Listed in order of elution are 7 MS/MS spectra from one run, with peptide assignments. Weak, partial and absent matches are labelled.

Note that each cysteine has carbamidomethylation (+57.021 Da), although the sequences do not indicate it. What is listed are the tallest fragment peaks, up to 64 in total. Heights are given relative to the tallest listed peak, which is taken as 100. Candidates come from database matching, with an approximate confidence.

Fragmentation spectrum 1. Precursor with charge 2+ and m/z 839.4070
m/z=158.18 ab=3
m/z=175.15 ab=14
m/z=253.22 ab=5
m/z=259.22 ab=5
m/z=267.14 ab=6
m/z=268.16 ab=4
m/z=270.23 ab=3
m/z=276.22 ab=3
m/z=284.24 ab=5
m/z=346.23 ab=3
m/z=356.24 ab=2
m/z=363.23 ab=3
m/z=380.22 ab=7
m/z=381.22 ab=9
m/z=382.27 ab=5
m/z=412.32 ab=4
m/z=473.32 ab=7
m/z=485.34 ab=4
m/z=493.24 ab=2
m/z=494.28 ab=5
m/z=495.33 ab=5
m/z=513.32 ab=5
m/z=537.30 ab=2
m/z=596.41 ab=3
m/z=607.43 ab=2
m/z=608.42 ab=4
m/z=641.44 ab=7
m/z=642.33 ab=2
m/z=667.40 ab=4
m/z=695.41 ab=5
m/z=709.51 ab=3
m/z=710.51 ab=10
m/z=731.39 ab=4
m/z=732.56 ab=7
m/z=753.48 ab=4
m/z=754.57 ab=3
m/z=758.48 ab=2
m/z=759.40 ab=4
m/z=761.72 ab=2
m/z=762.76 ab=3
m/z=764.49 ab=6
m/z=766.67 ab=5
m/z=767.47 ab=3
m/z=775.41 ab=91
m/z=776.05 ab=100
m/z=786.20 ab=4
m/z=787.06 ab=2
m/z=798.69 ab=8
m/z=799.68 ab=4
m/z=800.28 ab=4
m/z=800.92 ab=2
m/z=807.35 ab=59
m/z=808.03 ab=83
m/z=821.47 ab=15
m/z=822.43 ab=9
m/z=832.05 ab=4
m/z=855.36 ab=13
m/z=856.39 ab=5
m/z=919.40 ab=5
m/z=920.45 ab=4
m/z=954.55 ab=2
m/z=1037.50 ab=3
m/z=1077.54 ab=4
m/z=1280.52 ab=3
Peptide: IRNEM(ox)VPGVEGGM(ox)TR
Assignment confidence: 90%
Mods: oxidation on M5 and oxidation on M13
Chemical formula: C67H116N22O24S2
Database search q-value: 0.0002
Source protein: Aconitate hydratase A (acnA, P25516)
Annotated peaks:
m/z=158.18 ab=3 id=y(1)-NH3
m/z=175.15 ab=14 id=y(1)
m/z=253.22 ab=5 id=b(2)-NH3
m/z=259.22 ab=5 id=y(2)-NH3
m/z=267.14 ab=6 id=unknown
m/z=268.16 ab=4 id=unknown
m/z=270.23 ab=3 id=b(2)
m/z=276.22 ab=3 id=y(2)
m/z=284.24 ab=5 id=unknown
m/z=346.23 ab=3 id=unknown
m/z=356.24 ab=2 id=a(3)
m/z=363.23 ab=3 id=unknown
m/z=380.22 ab=7 id=unknown
m/z=381.22 ab=9 id=unknown
m/z=382.27 ab=5 id=unknown
m/z=412.32 ab=4 id=unknown
m/z=473.32 ab=7 id=unknown
m/z=485.34 ab=4 id=a(4)
m/z=493.24 ab=2 id=unknown
m/z=494.28 ab=5 id=unknown
m/z=495.33 ab=5 id=b(4)-H2O
m/z=513.32 ab=5 id=b(4)
m/z=537.30 ab=2 id=y(5)
m/z=596.41 ab=3 id=unknown
m/z=607.43 ab=2 id=unknown
m/z=608.42 ab=4 id=unknown
m/z=641.44 ab=7 id=unknown
m/z=642.33 ab=2 id=unknown
m/z=667.40 ab=4 id=unknown
m/z=695.41 ab=5 id=unknown
m/z=709.51 ab=3 id=unknown
m/z=710.51 ab=10 id=unknown
m/z=731.39 ab=4 id=a(6)
m/z=732.56 ab=7 id=unknown
m/z=753.48 ab=4 id=unknown
m/z=754.57 ab=3 id=unknown
m/z=758.48 ab=2 id=unknown
m/z=759.40 ab=4 id=b(6)
m/z=761.72 ab=2 id=unknown
m/z=762.76 ab=3 id=unknown
m/z=764.49 ab=6 id=unknown
m/z=766.67 ab=5 id=unknown
m/z=767.47 ab=3 id=unknown
m/z=775.41 ab=91 id=unknown
m/z=776.05 ab=100 id=unknown
m/z=786.20 ab=4 id=unknown
m/z=787.06 ab=2 id=unknown
m/z=798.69 ab=8 id=unknown
m/z=799.68 ab=4 id=unknown
m/z=800.28 ab=4 id=unknown
m/z=800.92 ab=2 id=unknown
m/z=807.35 ab=59 id=unknown
m/z=808.03 ab=83 id=unknown
m/z=821.47 ab=15 id=unknown
m/z=822.43 ab=9 id=unknown
m/z=832.05 ab=4 id=unknown
m/z=855.36 ab=13 id=unknown
m/z=856.39 ab=5 id=unknown
m/z=919.40 ab=5 id=y(9)
m/z=920.45 ab=4 id=y(9) isotope
m/z=954.55 ab=2 id=unknown
m/z=1037.50 ab=3 id=unknown
m/z=1077.54 ab=4 id=unknown
m/z=1280.52 ab=3 id=unknown

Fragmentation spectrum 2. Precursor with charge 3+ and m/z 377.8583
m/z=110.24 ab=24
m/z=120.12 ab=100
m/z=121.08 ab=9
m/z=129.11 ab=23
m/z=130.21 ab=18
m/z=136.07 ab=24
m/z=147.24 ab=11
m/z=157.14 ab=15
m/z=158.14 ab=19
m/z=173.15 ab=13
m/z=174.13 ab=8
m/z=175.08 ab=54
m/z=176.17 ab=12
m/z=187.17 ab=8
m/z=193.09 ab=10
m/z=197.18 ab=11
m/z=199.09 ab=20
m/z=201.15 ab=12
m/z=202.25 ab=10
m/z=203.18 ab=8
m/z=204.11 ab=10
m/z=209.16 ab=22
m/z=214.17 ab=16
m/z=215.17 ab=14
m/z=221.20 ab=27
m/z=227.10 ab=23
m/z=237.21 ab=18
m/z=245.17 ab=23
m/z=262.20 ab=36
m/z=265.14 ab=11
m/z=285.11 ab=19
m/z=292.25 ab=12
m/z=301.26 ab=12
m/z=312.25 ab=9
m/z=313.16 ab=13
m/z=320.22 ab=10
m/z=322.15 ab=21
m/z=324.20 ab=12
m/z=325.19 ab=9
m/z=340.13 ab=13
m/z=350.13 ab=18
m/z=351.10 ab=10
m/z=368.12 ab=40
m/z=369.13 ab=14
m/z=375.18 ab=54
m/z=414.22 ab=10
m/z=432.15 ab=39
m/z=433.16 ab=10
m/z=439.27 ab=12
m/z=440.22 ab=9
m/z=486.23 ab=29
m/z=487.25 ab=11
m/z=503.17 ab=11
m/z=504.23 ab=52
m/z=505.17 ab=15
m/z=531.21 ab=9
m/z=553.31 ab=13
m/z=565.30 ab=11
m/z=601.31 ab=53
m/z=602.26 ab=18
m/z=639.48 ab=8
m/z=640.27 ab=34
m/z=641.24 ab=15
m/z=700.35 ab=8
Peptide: FM(ox)HVPELSR
Assignment confidence: 90%
Mods: oxidation on M2
Chemical formula: C50H78N14O14S
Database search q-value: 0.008
Source protein: UDP-N-acetylglucosamine 1-carboxyvinyltransferase (murA, Q8X9J9)
Annotated peaks:
m/z=110.24 ab=24 id=unknown
m/z=120.12 ab=100 id=F immonium
m/z=121.08 ab=9 id=unknown
m/z=129.11 ab=23 id=unknown
m/z=130.21 ab=18 id=unknown
m/z=136.07 ab=24 id=unknown
m/z=147.24 ab=11 id=unknown
m/z=157.14 ab=15 id=unknown
m/z=158.14 ab=19 id=unknown
m/z=173.15 ab=13 id=unknown
m/z=174.13 ab=8 id=unknown
m/z=175.08 ab=54 id=y(1)
m/z=176.17 ab=12 id=unknown
m/z=187.17 ab=8 id=unknown
m/z=193.09 ab=10 id=unknown
m/z=197.18 ab=11 id=unknown
m/z=199.09 ab=20 id=unknown
m/z=201.15 ab=12 id=unknown
m/z=202.25 ab=10 id=unknown
m/z=203.18 ab=8 id=unknown
m/z=204.11 ab=10 id=unknown
m/z=209.16 ab=22 id=unknown
m/z=214.17 ab=16 id=unknown
m/z=215.17 ab=14 id=unknown
m/z=221.20 ab=27 id=unknown
m/z=227.10 ab=23 id=unknown
m/z=237.21 ab=18 id=unknown
m/z=245.17 ab=23 id=unknown
m/z=262.20 ab=36 id=y(2)
m/z=265.14 ab=11 id=unknown
m/z=285.11 ab=19 id=unknown
m/z=292.25 ab=12 id=unknown
m/z=301.26 ab=12 id=y(5)++
m/z=312.25 ab=9 id=unknown
m/z=313.16 ab=13 id=unknown
m/z=320.22 ab=10 id=unknown
m/z=322.15 ab=21 id=unknown
m/z=324.20 ab=12 id=unknown
m/z=325.19 ab=9 id=unknown
m/z=340.13 ab=13 id=unknown
m/z=350.13 ab=18 id=unknown
m/z=351.10 ab=10 id=unknown
m/z=368.12 ab=40 id=unknown
m/z=369.13 ab=14 id=unknown
m/z=375.18 ab=54 id=y(3)
m/z=414.22 ab=10 id=unknown
m/z=432.15 ab=39 id=b(3)
m/z=433.16 ab=10 id=b(3) isotope
m/z=439.27 ab=12 id=unknown
m/z=440.22 ab=9 id=unknown
m/z=486.23 ab=29 id=unknown
m/z=487.25 ab=11 id=unknown
m/z=503.17 ab=11 id=unknown
m/z=504.23 ab=52 id=y(4)
m/z=505.17 ab=15 id=y(4) isotope
m/z=531.21 ab=9 id=b(4)
m/z=553.31 ab=13 id=unknown
m/z=565.30 ab=11 id=unknown
m/z=601.31 ab=53 id=y(5)
m/z=602.26 ab=18 id=y(5) isotope
m/z=639.48 ab=8 id=unknown
m/z=640.27 ab=34 id=unknown
m/z=641.24 ab=15 id=unknown
m/z=700.35 ab=8 id=y(6)

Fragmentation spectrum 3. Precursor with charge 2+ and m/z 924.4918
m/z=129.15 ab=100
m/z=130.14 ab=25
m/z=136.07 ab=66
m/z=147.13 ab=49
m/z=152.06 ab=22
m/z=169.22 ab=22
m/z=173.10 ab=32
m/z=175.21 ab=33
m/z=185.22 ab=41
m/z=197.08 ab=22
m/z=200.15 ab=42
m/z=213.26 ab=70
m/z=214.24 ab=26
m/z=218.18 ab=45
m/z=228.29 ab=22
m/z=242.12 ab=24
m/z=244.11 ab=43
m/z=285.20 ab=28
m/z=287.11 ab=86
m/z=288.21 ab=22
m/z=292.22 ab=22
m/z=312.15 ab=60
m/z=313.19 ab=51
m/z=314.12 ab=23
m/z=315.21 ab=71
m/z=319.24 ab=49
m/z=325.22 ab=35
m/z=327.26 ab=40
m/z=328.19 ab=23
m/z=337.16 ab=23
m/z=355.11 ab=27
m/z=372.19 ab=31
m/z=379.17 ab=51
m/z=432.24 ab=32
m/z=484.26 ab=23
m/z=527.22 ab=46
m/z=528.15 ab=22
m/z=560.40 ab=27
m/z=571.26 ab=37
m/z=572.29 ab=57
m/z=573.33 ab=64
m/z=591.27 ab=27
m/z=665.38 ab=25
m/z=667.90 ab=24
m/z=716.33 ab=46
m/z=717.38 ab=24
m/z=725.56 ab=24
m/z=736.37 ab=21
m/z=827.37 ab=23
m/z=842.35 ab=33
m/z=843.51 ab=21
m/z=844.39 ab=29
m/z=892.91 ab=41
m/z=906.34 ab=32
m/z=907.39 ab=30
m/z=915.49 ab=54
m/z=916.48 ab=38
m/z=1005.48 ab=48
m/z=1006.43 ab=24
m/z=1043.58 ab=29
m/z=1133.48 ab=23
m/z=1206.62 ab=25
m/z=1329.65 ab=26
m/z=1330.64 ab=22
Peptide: no reliable match

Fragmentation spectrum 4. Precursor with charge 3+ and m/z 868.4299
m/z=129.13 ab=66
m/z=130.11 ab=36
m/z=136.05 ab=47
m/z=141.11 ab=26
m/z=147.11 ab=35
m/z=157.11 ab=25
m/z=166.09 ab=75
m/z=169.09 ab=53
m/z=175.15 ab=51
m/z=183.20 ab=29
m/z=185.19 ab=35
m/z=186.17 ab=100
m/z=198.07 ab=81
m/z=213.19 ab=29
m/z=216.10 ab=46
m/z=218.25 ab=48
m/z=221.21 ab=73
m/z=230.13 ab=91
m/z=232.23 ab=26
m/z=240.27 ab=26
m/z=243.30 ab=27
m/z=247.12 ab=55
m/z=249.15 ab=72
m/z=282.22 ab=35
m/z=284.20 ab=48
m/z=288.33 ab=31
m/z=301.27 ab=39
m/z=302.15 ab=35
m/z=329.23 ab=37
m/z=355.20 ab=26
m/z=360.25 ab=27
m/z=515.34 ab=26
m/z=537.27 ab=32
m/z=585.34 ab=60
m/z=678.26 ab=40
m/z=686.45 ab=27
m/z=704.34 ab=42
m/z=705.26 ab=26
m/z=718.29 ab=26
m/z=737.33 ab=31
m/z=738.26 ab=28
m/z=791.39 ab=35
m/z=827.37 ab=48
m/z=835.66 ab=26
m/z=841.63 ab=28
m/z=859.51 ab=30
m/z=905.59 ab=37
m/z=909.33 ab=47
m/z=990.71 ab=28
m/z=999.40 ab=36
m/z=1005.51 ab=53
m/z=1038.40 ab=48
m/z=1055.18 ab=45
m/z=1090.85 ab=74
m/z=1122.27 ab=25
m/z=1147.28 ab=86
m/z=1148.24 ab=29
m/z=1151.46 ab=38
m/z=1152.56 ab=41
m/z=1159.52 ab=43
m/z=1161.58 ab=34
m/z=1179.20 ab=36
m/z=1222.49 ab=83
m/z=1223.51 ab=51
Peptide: VM(ox)LAESM(ox)RPEHEGVTILSSSELR
Assignment confidence: 90%
Mods: oxidation on M2 and oxidation on M7
Chemical formula: C108H183N31O39S2
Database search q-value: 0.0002
Source protein: Putative NAD(P)-binding protein YraR (yraR, P45469)
Annotated peaks:
m/z=129.13 ab=66 id=unknown
m/z=130.11 ab=36 id=unknown
m/z=136.05 ab=47 id=unknown
m/z=141.11 ab=26 id=unknown
m/z=147.11 ab=35 id=unknown
m/z=157.11 ab=25 id=y(1)-H2O
m/z=166.09 ab=75 id=unknown
m/z=169.09 ab=53 id=unknown
m/z=175.15 ab=51 id=y(1)
m/z=183.20 ab=29 id=unknown
m/z=185.19 ab=35 id=unknown
m/z=186.17 ab=100 id=unknown
m/z=198.07 ab=81 id=unknown
m/z=213.19 ab=29 id=unknown
m/z=216.10 ab=46 id=unknown
m/z=218.25 ab=48 id=unknown
m/z=221.21 ab=73 id=unknown
m/z=230.13 ab=91 id=unknown
m/z=232.23 ab=26 id=unknown
m/z=240.27 ab=26 id=unknown
m/z=243.30 ab=27 id=unknown
m/z=247.12 ab=55 id=b(2)
m/z=249.15 ab=72 id=unknown
m/z=282.22 ab=35 id=unknown
m/z=284.20 ab=48 id=unknown
m/z=288.33 ab=31 id=y(2)
m/z=301.27 ab=39 id=unknown
m/z=302.15 ab=35 id=unknown
m/z=329.23 ab=37 id=unknown
m/z=355.20 ab=26 id=unknown
m/z=360.25 ab=27 id=b(3)
m/z=515.34 ab=26 id=unknown
m/z=537.27 ab=32 id=unknown
m/z=585.34 ab=60 id=unknown
m/z=678.26 ab=40 id=y(6)
m/z=686.45 ab=27 id=unknown
m/z=704.34 ab=42 id=unknown
m/z=705.26 ab=26 id=unknown
m/z=718.29 ab=26 id=unknown
m/z=737.33 ab=31 id=unknown
m/z=738.26 ab=28 id=unknown
m/z=791.39 ab=35 id=y(7)
m/z=827.37 ab=48 id=y(15)++
m/z=835.66 ab=26 id=y(22)+++
m/z=841.63 ab=28 id=b(15)-H2O++
m/z=859.51 ab=30 id=unknown
m/z=905.59 ab=37 id=y(16)++
m/z=909.33 ab=47 id=unknown
m/z=990.71 ab=28 id=unknown
m/z=999.40 ab=36 id=unknown
m/z=1005.51 ab=53 id=y(9)
m/z=1038.40 ab=48 id=unknown
m/z=1055.18 ab=45 id=unknown
m/z=1090.85 ab=74 id=unknown
m/z=1122.27 ab=25 id=unknown
m/z=1147.28 ab=86 id=unknown
m/z=1148.24 ab=29 id=unknown
m/z=1151.46 ab=38 id=unknown
m/z=1152.56 ab=41 id=unknown
m/z=1159.52 ab=43 id=unknown
m/z=1161.58 ab=34 id=y(11)
m/z=1179.20 ab=36 id=y(21)++
m/z=1222.49 ab=83 id=unknown
m/z=1223.51 ab=51 id=unknown

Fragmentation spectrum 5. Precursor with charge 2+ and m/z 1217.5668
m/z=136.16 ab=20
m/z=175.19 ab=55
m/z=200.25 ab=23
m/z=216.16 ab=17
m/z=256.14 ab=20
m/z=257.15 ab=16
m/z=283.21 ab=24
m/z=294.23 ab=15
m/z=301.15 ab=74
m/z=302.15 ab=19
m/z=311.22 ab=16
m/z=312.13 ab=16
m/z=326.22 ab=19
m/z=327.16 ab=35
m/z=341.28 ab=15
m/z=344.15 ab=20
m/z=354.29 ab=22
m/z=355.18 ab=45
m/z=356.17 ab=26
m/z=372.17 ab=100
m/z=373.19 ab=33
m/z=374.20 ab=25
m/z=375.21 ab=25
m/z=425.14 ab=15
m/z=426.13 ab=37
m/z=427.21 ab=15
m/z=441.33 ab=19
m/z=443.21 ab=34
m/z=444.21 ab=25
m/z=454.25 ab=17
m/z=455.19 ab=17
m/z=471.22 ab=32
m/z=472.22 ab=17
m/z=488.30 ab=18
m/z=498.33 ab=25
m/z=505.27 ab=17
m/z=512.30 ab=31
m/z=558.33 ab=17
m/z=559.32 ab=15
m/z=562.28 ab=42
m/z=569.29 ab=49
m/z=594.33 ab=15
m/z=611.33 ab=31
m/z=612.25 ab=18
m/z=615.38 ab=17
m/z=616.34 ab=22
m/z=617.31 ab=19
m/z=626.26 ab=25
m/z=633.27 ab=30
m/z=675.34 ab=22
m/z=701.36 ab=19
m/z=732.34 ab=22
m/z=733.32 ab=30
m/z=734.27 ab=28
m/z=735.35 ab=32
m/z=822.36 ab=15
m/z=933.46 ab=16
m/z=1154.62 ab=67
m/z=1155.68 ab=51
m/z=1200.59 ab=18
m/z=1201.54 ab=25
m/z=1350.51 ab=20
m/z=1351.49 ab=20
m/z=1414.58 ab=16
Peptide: none found

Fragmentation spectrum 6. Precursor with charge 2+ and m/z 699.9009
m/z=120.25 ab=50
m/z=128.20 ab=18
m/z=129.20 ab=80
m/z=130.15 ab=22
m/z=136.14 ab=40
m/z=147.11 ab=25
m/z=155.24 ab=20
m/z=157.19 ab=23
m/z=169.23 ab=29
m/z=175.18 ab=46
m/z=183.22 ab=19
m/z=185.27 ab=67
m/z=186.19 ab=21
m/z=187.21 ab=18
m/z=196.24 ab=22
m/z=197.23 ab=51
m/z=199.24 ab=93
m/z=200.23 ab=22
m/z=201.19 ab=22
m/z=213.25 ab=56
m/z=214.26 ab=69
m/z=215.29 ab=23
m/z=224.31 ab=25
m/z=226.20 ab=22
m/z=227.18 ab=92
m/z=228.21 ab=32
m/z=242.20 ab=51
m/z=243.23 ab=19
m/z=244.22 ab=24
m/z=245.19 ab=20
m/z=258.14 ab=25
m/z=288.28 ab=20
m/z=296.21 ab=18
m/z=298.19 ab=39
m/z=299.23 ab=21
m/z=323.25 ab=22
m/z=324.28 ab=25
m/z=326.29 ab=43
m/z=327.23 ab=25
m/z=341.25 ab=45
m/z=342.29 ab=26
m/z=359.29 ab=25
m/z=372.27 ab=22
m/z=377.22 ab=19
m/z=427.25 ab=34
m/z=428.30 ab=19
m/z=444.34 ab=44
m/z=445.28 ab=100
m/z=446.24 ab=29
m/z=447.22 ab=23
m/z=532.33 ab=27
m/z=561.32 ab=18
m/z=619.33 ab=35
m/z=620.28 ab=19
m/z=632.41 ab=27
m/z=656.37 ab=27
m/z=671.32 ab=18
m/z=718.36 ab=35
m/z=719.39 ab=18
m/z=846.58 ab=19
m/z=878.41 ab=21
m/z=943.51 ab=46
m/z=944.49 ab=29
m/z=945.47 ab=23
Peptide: QLVLNLVSSPGSGK
Assignment confidence: 98%
Mods: none
Chemical formula: C61H107N17O20
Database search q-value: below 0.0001
Source protein: Hydrogenase maturation factor HypB (hypB, P0AAN3)
Annotated peaks:
m/z=120.25 ab=50 id=unknown
m/z=128.20 ab=18 id=unknown
m/z=129.20 ab=80 id=y(1)-H2O
m/z=130.15 ab=22 id=unknown
m/z=136.14 ab=40 id=unknown
m/z=147.11 ab=25 id=y(1)
m/z=155.24 ab=20 id=unknown
m/z=157.19 ab=23 id=unknown
m/z=169.23 ab=29 id=unknown
m/z=175.18 ab=46 id=unknown
m/z=183.22 ab=19 id=unknown
m/z=185.27 ab=67 id=unknown
m/z=186.19 ab=21 id=unknown
m/z=187.21 ab=18 id=unknown
m/z=196.24 ab=22 id=unknown
m/z=197.23 ab=51 id=unknown
m/z=199.24 ab=93 id=unknown
m/z=200.23 ab=22 id=unknown
m/z=201.19 ab=22 id=unknown
m/z=213.25 ab=56 id=unknown
m/z=214.26 ab=69 id=a(2)
m/z=215.29 ab=23 id=unknown
m/z=224.31 ab=25 id=unknown
m/z=226.20 ab=22 id=unknown
m/z=227.18 ab=92 id=unknown
m/z=228.21 ab=32 id=unknown
m/z=242.20 ab=51 id=b(2)
m/z=243.23 ab=19 id=unknown
m/z=244.22 ab=24 id=unknown
m/z=245.19 ab=20 id=unknown
m/z=258.14 ab=25 id=unknown
m/z=288.28 ab=20 id=unknown
m/z=296.21 ab=18 id=unknown
m/z=298.19 ab=39 id=unknown
m/z=299.23 ab=21 id=unknown
m/z=323.25 ab=22 id=b(3)-H2O
m/z=324.28 ab=25 id=b(3)-NH3
m/z=326.29 ab=43 id=unknown
m/z=327.23 ab=25 id=unknown
m/z=341.25 ab=45 id=b(3)
m/z=342.29 ab=26 id=unknown
m/z=359.29 ab=25 id=unknown
m/z=372.27 ab=22 id=unknown
m/z=377.22 ab=19 id=unknown
m/z=427.25 ab=34 id=unknown
m/z=428.30 ab=19 id=unknown
m/z=444.34 ab=44 id=unknown
m/z=445.28 ab=100 id=y(5)
m/z=446.24 ab=29 id=y(5) isotope
m/z=447.22 ab=23 id=unknown
m/z=532.33 ab=27 id=y(6)
m/z=561.32 ab=18 id=unknown
m/z=619.33 ab=35 id=y(7)
m/z=620.28 ab=19 id=y(7) isotope
m/z=632.41 ab=27 id=unknown
m/z=656.37 ab=27 id=unknown
m/z=671.32 ab=18 id=unknown
m/z=718.36 ab=35 id=y(8)
m/z=719.39 ab=18 id=y(8) isotope
m/z=846.58 ab=19 id=unknown
m/z=878.41 ab=21 id=unknown
m/z=943.51 ab=46 id=unknown
m/z=944.49 ab=29 id=unknown
m/z=945.47 ab=23 id=unknown

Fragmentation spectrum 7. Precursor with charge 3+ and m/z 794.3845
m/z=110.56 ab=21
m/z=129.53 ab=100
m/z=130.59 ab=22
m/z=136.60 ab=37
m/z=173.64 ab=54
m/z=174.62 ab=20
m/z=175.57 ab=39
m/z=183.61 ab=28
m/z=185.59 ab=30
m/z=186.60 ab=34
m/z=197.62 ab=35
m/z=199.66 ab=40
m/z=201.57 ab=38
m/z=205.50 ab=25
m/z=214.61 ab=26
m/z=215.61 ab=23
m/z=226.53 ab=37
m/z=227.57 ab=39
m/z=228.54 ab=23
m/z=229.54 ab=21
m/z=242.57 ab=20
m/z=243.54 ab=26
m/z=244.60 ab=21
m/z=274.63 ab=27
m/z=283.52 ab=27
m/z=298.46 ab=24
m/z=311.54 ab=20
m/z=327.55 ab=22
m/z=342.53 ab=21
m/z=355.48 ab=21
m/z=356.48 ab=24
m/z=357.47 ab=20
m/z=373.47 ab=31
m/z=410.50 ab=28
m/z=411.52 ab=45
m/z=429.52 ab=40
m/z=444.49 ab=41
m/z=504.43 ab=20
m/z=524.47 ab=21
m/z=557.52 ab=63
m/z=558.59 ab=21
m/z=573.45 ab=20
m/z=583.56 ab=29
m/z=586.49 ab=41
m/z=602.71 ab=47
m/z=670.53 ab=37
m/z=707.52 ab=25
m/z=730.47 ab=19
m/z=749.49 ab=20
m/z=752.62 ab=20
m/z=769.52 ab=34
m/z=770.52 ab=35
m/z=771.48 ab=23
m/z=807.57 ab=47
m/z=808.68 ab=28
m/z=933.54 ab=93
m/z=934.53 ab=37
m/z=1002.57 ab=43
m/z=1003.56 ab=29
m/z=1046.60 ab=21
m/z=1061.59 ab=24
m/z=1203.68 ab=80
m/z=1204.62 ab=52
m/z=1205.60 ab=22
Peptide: QQDADFDLDKM(ox)VNVYPLTPR
Assignment confidence: 90%
Mods: oxidation on M11
Chemical formula: C104H161N27O35S
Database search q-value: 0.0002
Source protein: Putative polysaccharide export protein wza (wza, P0A931)
Annotated peaks:
m/z=110.56 ab=21 id=unknown
m/z=129.53 ab=100 id=unknown
m/z=130.59 ab=22 id=unknown
m/z=136.60 ab=37 id=y(2)++
m/z=173.64 ab=54 id=unknown
m/z=174.62 ab=20 id=unknown
m/z=175.57 ab=39 id=unknown
m/z=183.61 ab=28 id=unknown
m/z=185.59 ab=30 id=unknown
m/z=186.60 ab=34 id=unknown
m/z=197.62 ab=35 id=unknown
m/z=199.66 ab=40 id=unknown
m/z=201.57 ab=38 id=unknown
m/z=205.50 ab=25 id=unknown
m/z=214.61 ab=26 id=unknown
m/z=215.61 ab=23 id=unknown
m/z=226.53 ab=37 id=unknown
m/z=227.57 ab=39 id=unknown
m/z=228.54 ab=23 id=unknown
m/z=229.54 ab=21 id=unknown
m/z=242.57 ab=20 id=unknown
m/z=243.54 ab=26 id=unknown
m/z=244.60 ab=21 id=unknown
m/z=274.63 ab=27 id=unknown
m/z=283.52 ab=27 id=unknown
m/z=298.46 ab=24 id=unknown
m/z=311.54 ab=20 id=unknown
m/z=327.55 ab=22 id=unknown
m/z=342.53 ab=21 id=unknown
m/z=355.48 ab=21 id=unknown
m/z=356.48 ab=24 id=unknown
m/z=357.47 ab=20 id=unknown
m/z=373.47 ab=31 id=unknown
m/z=410.50 ab=28 id=unknown
m/z=411.52 ab=45 id=unknown
m/z=429.52 ab=40 id=unknown
m/z=444.49 ab=41 id=unknown
m/z=504.43 ab=20 id=unknown
m/z=524.47 ab=21 id=unknown
m/z=557.52 ab=63 id=unknown
m/z=558.59 ab=21 id=unknown
m/z=573.45 ab=20 id=unknown
m/z=583.56 ab=29 id=y(5)
m/z=586.49 ab=41 id=unknown
m/z=602.71 ab=47 id=unknown
m/z=670.53 ab=37 id=unknown
m/z=707.52 ab=25 id=unknown
m/z=730.47 ab=19 id=unknown
m/z=749.49 ab=20 id=unknown
m/z=752.62 ab=20 id=unknown
m/z=769.52 ab=34 id=unknown
m/z=770.52 ab=35 id=unknown
m/z=771.48 ab=23 id=unknown
m/z=807.57 ab=47 id=unknown
m/z=808.68 ab=28 id=unknown
m/z=933.54 ab=93 id=b(8)
m/z=934.53 ab=37 id=b(8) isotope
m/z=1002.57 ab=43 id=unknown
m/z=1003.56 ab=29 id=unknown
m/z=1046.60 ab=21 id=b(18)-H2O++
m/z=1061.59 ab=24 id=unknown
m/z=1203.68 ab=80 id=unknown
m/z=1204.62 ab=52 id=unknown
m/z=1205.60 ab=22 id=unknown

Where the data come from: Sample organism: Escherichia coli. Overnight Mueller-Hinton II broth cultures pelleted; lysis in deoxycholate buffer with heat and sonication, reduction, alkylation, acetone precipitation, trypsin digestion; nano-LC C18 90-min gradient, Orbitrap Fusion Lumos DDA, HCD with ion trap MS/MS. Sample details: material: cell pellet; medium: Mueller-Hinton II broth; time: overnight culture. Proteins were subjected to digestion with trypsin. Measured on Orbitrap Fusion Lumos (HCD). Fragment masses are of low resolution, good to about 0.5 m/z.